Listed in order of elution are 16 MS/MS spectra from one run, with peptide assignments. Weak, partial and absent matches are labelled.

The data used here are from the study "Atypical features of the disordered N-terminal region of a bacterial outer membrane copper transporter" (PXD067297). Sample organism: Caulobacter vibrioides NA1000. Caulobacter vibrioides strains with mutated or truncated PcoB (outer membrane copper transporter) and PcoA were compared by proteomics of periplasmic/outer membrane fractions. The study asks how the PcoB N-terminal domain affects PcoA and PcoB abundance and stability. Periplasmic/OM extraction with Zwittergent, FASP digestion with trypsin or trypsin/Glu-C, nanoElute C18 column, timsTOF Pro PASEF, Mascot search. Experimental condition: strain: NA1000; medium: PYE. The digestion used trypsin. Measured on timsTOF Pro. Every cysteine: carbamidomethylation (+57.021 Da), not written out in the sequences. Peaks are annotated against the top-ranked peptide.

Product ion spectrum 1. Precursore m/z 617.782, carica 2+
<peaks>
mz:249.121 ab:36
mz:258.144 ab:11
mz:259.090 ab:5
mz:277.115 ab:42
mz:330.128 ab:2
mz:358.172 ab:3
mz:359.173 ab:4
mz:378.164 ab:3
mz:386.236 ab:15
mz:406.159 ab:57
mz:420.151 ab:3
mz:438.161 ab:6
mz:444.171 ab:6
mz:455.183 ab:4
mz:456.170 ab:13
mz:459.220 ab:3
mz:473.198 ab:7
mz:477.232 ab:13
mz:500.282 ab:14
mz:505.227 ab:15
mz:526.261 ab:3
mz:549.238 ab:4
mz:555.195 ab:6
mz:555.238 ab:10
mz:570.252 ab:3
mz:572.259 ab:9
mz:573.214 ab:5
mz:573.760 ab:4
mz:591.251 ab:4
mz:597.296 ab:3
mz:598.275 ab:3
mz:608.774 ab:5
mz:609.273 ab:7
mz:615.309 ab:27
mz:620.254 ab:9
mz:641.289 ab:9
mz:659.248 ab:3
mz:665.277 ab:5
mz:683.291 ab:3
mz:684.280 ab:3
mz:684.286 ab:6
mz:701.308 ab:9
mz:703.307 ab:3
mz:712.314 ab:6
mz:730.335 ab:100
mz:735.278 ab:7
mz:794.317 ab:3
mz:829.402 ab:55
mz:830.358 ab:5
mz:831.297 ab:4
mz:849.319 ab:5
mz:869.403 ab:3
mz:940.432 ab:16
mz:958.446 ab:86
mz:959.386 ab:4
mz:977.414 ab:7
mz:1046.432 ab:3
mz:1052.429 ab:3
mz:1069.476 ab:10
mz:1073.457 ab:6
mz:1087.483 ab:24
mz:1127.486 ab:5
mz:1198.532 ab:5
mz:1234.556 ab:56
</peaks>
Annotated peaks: 615.309 -> y5, 730.335 -> y6 +D, 958.446 -> y8 +DL, 1087.483 -> y9 +E, 277.115 -> b2 +FE, 505.227 -> b4 +DL, 620.254 -> b5 +D, 597.296 -> y5-H2O, 598.275 -> y5-NH3, 712.314 -> y6-H2O, 940.432 -> y8-H2O, 1069.476 -> y9-H2O, 701.308 -> b6-H2O, 830.358 -> b7-H2O, 249.121 -> a2, 477.232 -> a4, 608.774 -> precursor-H2O^2+, 609.273 -> precursor-NH3^2+, 1234.556 -> precursor
Best hit: FEDLDVEPDR (confidence 0.35) or FDELDVEPDR (confidence 0.05)
These differ by one swap of neighbours.
Neutral mass: 1233.549 Da

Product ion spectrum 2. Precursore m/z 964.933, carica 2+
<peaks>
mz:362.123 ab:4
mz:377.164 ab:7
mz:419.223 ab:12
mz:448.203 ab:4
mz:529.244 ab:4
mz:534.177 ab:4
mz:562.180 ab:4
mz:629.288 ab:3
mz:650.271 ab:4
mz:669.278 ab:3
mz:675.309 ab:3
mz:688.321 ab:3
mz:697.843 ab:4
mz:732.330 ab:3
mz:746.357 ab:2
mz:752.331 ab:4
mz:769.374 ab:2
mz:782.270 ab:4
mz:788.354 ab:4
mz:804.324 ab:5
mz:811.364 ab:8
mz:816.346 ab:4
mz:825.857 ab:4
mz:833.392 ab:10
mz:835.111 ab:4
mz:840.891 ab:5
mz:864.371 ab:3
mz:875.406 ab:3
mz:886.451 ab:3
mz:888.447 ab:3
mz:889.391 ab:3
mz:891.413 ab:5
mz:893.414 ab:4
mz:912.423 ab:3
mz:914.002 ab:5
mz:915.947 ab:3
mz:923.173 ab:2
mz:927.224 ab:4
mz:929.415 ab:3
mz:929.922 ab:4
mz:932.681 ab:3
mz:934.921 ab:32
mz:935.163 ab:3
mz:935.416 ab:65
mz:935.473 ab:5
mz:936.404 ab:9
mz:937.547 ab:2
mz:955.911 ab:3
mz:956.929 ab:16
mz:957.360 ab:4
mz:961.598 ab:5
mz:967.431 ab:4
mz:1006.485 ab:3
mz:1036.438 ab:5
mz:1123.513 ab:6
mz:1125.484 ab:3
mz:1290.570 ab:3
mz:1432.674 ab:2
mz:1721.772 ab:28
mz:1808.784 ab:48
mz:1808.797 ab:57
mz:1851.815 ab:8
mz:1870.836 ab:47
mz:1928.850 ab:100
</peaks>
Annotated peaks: none
Best hit: no reliable match
Neutral mass: 1927.851 Da

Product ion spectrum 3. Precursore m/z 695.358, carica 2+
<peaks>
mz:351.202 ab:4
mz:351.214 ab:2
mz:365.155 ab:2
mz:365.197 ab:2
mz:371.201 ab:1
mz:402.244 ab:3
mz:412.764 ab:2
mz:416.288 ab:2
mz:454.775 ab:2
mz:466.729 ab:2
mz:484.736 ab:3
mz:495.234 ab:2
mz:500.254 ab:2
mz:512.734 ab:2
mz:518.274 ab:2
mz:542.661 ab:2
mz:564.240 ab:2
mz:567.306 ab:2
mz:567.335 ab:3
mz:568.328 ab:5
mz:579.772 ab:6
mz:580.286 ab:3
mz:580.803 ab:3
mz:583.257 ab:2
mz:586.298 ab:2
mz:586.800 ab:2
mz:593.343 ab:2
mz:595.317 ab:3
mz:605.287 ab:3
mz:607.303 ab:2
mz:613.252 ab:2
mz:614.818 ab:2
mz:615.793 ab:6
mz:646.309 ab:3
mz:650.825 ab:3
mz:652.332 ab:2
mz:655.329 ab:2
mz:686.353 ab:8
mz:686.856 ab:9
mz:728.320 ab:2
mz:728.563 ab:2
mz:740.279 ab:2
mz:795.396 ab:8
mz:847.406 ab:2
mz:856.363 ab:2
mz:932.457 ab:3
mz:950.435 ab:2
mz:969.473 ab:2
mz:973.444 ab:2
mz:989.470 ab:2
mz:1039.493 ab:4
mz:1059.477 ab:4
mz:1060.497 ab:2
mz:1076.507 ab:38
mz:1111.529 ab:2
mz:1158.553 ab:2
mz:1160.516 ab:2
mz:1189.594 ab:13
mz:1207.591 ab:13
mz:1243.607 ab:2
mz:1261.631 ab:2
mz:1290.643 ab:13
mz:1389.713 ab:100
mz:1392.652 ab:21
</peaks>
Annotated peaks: 351.202 -> y3 +FGK, 795.396 -> y8, 932.457 -> y9 +H, 466.729 -> y9^2+, 989.470 -> y10 +G, 495.234 -> y10^2+, 1076.507 -> y11 +S, 1189.594 -> y12 +I, 1290.643 -> y13 +T, 595.317 -> b6, 484.736 -> b10^2+, 1243.607 -> b13 +AFG, 1059.477 -> y11-NH3, 586.298 -> y12-H2O^2+, 686.353 -> precursor-H2O^2+, 686.856 -> precursor-NH3^2+, 1389.713 -> precursor, 586.800 -> y12-H2O^2+ isotope
Best hit: VTISGHTSANAFGK (confidence 0.99)
Backbone bonds with an ion: 9 of 13; Species: Caulobacter vibrioides; Neutral mass: 1388.701 Da

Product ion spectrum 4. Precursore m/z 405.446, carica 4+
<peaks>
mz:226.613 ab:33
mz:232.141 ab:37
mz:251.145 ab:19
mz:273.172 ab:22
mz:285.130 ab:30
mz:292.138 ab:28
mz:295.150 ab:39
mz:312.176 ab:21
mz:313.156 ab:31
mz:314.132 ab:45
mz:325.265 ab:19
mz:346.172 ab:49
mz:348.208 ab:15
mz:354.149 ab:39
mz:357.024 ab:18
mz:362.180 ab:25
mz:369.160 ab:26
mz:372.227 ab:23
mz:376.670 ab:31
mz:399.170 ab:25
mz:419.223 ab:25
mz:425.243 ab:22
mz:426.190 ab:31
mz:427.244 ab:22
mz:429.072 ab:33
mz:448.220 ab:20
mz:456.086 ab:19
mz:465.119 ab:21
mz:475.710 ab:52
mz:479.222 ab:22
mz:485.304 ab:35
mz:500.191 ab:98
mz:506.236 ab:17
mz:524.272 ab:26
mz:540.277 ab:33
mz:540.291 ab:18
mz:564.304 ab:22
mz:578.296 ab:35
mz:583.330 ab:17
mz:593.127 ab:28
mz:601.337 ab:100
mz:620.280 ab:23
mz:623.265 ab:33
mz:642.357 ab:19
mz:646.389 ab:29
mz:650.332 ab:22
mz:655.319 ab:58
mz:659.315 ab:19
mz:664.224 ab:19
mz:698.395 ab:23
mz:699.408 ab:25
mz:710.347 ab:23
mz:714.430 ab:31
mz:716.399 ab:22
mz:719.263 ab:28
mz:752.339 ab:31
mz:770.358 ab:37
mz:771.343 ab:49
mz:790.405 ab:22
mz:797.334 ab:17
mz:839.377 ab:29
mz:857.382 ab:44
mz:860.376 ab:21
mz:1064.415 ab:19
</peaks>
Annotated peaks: none
Best hit: unknown
Neutral mass: 1617.755 Da

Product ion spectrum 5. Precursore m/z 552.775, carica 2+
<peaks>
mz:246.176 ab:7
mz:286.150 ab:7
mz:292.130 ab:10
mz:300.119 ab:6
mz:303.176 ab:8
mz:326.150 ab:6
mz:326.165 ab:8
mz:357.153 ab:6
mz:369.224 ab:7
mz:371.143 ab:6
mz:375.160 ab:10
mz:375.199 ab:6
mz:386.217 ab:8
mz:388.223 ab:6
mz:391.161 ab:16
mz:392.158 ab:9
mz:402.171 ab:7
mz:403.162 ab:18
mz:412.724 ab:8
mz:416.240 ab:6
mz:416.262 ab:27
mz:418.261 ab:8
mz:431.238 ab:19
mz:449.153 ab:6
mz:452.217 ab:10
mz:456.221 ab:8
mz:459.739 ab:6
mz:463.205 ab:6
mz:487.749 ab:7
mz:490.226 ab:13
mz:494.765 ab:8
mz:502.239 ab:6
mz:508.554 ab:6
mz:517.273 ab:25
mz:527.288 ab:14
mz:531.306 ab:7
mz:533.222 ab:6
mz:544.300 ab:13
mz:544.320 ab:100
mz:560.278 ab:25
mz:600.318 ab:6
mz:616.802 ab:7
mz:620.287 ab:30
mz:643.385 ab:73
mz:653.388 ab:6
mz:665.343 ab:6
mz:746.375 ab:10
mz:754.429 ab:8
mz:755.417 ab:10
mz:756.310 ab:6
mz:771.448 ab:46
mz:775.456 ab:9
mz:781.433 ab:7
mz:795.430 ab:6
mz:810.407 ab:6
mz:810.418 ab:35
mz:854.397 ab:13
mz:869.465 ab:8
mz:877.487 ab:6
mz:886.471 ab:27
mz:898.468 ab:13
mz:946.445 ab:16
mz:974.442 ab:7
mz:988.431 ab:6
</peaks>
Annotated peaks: none
Best hit: no confident match
Neutral mass: 1103.535 Da

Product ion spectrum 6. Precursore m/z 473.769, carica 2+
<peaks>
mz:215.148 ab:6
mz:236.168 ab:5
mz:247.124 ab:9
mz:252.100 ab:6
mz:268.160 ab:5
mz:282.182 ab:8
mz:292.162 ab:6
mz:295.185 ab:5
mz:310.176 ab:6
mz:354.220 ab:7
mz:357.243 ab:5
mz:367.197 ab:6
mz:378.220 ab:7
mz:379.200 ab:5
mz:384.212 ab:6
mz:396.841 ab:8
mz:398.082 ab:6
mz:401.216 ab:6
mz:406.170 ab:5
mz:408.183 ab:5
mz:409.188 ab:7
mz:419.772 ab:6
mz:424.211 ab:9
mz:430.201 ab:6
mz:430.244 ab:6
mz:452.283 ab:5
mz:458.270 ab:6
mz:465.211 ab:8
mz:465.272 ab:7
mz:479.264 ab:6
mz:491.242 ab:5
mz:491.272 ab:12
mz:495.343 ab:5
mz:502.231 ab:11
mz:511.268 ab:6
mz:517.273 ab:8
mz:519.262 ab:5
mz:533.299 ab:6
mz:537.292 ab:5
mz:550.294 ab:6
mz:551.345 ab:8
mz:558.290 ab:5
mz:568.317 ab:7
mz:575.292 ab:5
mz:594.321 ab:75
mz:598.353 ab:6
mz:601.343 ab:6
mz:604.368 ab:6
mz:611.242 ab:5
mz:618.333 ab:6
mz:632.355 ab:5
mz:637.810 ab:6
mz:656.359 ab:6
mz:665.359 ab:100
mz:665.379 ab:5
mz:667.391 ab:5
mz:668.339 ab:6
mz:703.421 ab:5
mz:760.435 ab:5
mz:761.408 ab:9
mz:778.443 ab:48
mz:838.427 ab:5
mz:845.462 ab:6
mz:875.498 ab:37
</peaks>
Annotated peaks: none
Best hit: not identified
Neutral mass: 945.523 Da

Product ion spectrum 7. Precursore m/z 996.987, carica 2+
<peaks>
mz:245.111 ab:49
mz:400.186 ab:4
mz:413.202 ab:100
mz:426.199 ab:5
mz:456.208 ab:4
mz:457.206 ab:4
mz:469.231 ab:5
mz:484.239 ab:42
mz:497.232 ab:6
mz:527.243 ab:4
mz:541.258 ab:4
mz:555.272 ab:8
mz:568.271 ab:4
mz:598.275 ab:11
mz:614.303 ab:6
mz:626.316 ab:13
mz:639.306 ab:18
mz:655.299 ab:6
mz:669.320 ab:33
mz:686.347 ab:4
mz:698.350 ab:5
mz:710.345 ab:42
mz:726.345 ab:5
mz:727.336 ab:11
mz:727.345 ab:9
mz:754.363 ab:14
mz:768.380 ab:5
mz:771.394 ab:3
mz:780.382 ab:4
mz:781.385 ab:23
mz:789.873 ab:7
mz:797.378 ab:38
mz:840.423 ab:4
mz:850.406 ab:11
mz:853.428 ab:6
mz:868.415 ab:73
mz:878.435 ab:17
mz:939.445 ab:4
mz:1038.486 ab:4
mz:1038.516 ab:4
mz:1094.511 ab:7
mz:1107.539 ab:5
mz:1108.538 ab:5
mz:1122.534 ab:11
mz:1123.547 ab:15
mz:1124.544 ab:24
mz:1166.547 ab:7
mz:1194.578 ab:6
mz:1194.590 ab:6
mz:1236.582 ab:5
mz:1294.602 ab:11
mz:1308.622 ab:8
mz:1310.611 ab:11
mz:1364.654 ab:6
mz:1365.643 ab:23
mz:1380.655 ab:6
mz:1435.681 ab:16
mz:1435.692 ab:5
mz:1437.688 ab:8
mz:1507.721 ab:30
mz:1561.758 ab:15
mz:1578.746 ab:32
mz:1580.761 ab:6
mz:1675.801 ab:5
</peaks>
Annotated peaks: none
Best hit: no reliable match
Neutral mass: 1991.959 Da

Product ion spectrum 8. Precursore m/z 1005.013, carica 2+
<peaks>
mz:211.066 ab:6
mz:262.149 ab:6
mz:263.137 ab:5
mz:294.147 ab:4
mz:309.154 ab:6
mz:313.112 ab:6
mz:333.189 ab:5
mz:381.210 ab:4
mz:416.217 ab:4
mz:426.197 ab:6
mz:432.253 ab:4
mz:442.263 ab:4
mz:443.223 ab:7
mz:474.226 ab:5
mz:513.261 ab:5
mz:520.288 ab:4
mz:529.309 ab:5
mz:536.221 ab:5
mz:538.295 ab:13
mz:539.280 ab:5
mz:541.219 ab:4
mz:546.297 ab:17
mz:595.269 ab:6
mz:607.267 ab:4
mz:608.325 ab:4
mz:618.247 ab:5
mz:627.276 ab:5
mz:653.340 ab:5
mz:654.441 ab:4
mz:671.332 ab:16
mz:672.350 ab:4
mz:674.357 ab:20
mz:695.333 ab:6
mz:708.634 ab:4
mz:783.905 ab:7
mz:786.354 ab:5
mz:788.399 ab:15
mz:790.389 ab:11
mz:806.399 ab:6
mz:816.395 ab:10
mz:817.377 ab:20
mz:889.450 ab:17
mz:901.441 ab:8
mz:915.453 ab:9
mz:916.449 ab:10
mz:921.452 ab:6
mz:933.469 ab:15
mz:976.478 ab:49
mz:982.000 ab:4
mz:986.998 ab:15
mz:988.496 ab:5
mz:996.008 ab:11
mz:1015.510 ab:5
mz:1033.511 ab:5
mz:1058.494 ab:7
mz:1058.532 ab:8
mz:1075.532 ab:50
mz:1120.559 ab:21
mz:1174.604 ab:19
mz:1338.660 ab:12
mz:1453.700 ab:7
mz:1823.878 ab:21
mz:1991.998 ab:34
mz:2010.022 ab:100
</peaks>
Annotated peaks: none
Best hit: none found
Neutral mass: 2008.011 Da
Several fragments fit a peptide of similar m/z: LANGSIDYVVSTNQNVASR (2+, m/z 1004.51): 262.149 -> y2, 333.189 -> y3, 432.253 -> y4, 443.223 -> b5, 546.297 -> y5, 671.332 -> b7, 674.357 -> y6, 788.399 -> y7, 889.450 -> y8, 933.469 -> b9, 976.478 -> y9, 1823.878 -> y17

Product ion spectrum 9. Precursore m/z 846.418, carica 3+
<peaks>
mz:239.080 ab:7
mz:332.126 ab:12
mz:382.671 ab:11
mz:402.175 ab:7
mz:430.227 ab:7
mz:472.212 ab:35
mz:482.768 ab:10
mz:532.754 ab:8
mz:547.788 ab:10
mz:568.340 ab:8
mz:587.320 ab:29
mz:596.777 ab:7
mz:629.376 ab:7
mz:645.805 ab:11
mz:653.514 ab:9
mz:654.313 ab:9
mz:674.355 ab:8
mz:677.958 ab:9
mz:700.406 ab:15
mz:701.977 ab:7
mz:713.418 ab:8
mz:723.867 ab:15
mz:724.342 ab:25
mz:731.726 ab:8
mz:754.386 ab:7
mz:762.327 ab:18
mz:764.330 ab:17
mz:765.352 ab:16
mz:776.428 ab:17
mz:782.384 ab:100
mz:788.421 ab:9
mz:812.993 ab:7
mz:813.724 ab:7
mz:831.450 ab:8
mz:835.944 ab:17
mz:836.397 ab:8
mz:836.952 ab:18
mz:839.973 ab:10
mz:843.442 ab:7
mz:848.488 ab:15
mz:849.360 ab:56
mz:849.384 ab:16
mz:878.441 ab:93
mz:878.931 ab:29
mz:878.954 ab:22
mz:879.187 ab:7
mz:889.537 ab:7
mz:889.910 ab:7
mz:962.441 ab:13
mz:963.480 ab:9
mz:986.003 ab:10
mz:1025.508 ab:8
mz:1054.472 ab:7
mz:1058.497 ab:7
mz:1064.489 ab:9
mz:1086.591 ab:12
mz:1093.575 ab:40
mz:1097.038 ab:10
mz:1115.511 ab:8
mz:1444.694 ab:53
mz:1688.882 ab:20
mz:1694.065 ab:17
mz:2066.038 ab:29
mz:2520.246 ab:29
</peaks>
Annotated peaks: 762.327 -> y6, 849.360 -> y7 +S, 962.441 -> y8 +I, 645.805 -> y11^2+ +VQT, 1444.694 -> y13 +PG, 878.441 -> y16^2+ +PLT, 2066.038 -> y19 +PNV, 472.212 -> b5, 782.384 -> b8 +PNV, 1093.575 -> b11 +PLT, 1688.882 -> b17, 765.352 -> b8-NH3, 754.386 -> a8, 332.126 -> int SPM[+15.9949], 430.227 -> int QTIS
Best hit: AQSNAPNVPLTPGVQTISPM[+15.9949]PMDR (confidence 0.55) or AQSNAPNVPLTPGVQTISPMPM[+15.9949]DR (confidence 0.35)
The doubt is over which residue is modified.
Species: Caulobacter vibrioides; Neutral mass: 2536.232 Da

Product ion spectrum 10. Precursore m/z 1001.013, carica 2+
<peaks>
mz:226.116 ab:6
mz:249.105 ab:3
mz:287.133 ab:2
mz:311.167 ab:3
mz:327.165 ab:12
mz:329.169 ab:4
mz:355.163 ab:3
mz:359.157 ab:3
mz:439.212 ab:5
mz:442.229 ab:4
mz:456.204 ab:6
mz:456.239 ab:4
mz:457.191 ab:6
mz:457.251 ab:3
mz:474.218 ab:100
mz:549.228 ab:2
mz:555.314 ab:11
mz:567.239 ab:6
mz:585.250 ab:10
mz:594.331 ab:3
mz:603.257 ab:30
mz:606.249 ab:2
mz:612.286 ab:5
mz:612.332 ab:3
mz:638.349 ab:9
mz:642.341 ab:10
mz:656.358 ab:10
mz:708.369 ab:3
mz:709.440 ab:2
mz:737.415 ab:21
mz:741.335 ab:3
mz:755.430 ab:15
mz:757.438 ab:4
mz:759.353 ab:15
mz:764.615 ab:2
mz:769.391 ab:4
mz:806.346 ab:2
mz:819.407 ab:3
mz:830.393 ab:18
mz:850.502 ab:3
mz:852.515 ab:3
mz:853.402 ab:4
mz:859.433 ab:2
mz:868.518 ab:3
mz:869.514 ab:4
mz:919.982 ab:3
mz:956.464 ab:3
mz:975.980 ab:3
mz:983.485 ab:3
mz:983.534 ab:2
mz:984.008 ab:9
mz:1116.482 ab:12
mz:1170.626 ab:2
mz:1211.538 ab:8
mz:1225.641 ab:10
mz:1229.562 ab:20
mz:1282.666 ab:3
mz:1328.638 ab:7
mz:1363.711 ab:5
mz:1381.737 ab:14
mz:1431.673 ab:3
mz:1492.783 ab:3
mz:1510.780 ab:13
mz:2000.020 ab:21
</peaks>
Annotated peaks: none
Best hit: none found
Neutral mass: 2000.011 Da

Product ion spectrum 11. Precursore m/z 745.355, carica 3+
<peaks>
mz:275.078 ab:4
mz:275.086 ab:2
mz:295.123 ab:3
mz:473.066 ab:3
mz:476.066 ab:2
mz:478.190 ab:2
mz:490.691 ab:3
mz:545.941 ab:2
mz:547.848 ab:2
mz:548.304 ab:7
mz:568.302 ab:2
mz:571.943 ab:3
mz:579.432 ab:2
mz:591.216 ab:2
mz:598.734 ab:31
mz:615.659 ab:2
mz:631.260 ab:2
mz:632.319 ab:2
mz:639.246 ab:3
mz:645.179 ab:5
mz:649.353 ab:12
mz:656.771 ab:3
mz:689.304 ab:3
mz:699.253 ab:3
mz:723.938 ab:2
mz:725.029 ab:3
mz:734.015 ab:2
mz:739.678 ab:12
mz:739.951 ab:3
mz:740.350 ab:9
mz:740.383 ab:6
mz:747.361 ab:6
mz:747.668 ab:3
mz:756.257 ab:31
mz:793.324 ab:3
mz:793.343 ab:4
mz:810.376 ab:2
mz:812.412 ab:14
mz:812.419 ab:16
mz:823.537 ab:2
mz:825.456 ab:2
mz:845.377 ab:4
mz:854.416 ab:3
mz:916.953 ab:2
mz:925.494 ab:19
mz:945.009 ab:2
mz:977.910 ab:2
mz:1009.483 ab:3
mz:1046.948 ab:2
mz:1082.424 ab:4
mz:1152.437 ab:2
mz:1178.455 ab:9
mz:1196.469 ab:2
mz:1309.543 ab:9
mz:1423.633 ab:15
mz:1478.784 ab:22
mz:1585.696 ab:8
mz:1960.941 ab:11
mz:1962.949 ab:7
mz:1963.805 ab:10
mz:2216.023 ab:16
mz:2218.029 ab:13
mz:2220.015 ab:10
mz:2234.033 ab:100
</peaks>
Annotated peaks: none
Best hit: unassigned
Neutral mass: 2233.043 Da

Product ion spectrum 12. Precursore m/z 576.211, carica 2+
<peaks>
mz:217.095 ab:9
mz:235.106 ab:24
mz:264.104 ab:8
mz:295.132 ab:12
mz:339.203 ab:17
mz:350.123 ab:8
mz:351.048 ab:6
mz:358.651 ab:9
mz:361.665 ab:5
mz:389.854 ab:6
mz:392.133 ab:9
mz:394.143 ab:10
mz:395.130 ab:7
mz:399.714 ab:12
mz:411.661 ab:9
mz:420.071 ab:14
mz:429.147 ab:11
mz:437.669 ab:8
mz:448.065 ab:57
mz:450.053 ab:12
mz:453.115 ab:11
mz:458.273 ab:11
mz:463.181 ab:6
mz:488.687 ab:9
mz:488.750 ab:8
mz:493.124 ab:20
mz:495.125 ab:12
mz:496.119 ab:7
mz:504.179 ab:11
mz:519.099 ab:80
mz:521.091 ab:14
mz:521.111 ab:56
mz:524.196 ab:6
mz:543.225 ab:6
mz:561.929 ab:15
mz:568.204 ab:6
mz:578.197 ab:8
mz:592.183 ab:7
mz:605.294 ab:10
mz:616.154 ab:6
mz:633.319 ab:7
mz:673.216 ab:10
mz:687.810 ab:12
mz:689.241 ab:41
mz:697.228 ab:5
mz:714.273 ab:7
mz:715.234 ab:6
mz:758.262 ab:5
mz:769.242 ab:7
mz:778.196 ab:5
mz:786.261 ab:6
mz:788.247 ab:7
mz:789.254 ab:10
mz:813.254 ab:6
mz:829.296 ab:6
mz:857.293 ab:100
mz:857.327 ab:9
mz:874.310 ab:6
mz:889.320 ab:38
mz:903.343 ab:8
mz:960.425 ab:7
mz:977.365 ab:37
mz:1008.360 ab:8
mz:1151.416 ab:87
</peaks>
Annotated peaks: none
Best hit: no reliable match
Neutral mass: 1150.407 Da

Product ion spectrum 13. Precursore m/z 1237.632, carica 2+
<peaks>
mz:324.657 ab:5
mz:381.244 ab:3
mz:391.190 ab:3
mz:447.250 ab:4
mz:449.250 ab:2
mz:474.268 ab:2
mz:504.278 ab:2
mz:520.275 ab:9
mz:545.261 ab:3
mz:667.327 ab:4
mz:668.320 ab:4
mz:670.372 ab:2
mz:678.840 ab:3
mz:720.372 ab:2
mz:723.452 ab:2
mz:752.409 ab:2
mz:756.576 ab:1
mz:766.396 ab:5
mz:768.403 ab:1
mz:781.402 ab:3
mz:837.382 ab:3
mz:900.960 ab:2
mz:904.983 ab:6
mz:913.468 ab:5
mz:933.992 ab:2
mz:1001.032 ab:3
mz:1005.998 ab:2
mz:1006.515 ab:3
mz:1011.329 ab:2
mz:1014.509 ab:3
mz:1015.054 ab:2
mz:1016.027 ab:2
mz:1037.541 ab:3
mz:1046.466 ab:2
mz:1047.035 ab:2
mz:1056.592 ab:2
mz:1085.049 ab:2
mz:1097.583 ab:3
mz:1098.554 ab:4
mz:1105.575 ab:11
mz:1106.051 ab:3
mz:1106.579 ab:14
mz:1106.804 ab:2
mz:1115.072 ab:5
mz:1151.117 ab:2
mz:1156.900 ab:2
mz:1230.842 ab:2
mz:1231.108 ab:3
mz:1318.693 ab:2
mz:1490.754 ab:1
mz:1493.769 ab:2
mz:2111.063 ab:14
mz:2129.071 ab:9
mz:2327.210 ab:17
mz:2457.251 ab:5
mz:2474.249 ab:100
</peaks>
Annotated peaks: none
Best hit: no confident match
Neutral mass: 2473.249 Da

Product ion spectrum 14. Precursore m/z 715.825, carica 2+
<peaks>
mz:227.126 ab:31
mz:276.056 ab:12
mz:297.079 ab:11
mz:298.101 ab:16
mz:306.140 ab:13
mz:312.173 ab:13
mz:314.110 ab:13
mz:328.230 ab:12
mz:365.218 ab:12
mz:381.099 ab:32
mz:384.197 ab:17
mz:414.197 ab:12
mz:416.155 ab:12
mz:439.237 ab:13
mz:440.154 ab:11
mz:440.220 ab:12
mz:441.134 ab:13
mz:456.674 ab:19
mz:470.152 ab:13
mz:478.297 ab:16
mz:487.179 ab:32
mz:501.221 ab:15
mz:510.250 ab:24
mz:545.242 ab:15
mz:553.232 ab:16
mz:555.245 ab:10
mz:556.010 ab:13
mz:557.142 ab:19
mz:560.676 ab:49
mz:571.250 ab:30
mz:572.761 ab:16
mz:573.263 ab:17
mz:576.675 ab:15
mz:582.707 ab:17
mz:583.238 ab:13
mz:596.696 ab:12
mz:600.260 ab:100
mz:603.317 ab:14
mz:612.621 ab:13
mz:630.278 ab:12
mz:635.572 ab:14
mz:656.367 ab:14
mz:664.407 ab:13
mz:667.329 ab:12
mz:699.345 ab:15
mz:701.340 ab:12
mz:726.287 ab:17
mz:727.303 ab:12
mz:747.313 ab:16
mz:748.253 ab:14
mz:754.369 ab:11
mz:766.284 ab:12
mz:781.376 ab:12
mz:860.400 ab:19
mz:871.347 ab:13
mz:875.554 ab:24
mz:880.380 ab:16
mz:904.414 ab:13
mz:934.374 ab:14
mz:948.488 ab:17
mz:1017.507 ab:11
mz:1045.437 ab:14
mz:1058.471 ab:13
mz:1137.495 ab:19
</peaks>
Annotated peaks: none
Best hit: unidentified
Neutral mass: 1429.635 Da

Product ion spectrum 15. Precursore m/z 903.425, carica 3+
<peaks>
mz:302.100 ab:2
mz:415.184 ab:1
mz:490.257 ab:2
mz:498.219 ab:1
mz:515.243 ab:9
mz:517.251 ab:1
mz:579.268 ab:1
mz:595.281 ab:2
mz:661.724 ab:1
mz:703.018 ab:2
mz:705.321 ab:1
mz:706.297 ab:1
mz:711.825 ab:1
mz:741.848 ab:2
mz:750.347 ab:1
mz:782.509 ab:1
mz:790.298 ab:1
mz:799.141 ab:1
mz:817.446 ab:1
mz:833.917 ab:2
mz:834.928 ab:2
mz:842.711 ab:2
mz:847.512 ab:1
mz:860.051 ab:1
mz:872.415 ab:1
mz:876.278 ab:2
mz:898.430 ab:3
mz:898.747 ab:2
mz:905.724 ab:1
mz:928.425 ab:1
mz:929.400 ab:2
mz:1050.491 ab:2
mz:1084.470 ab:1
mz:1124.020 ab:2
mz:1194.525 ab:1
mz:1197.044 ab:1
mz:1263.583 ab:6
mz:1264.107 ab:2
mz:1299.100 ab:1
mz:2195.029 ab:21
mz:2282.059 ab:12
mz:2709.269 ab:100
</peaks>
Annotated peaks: none
Best hit: not identified
Neutral mass: 2707.253 Da

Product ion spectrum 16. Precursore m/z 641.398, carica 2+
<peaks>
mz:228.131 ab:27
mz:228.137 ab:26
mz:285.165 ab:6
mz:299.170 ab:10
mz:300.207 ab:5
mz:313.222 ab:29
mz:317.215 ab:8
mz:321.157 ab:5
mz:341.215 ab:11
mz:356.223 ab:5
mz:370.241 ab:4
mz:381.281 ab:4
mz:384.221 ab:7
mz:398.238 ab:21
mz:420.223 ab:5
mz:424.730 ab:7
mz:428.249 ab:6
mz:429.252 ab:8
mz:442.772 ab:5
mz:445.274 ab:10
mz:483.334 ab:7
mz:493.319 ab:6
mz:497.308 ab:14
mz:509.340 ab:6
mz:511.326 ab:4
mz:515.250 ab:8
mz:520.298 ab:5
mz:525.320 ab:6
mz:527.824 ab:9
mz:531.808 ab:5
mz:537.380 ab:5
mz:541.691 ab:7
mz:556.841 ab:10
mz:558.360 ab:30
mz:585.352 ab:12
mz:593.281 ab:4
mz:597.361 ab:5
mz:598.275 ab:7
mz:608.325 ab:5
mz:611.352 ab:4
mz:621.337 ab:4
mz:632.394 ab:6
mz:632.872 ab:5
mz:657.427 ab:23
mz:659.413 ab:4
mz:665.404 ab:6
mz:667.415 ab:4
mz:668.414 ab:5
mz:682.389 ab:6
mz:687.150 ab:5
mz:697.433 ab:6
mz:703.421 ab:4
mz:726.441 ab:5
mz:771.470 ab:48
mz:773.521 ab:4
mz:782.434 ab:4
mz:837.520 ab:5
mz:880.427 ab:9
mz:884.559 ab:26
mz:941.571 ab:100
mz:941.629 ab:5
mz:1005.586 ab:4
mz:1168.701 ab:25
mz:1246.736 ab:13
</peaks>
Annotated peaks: none
Best hit: no reliable match
Neutral mass: 1280.781 Da